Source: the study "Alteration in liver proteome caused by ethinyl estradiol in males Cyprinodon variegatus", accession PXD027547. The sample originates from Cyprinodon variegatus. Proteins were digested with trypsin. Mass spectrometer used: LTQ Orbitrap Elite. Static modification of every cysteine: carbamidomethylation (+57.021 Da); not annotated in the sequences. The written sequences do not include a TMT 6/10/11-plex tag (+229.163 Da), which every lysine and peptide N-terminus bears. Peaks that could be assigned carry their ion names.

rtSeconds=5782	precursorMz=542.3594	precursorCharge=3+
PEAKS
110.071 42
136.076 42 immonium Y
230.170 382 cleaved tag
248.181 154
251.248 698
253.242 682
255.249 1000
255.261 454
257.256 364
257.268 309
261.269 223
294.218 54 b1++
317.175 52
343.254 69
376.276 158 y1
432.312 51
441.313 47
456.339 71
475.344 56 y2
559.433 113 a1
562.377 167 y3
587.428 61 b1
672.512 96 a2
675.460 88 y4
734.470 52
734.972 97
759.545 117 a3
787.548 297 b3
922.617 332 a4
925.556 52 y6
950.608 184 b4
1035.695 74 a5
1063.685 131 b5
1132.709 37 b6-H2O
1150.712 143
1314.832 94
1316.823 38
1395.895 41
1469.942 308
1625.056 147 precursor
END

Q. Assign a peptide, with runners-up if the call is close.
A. KLSYLSVK
Probability: 99%
Other contenders: none close

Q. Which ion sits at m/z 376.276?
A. m/z 376.276 is y1: the last residue (K), charge 1+.

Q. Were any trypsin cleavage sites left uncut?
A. Cleavage did not occur after K1; the total is 1.

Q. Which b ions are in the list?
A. b1, b3, b4 and b5.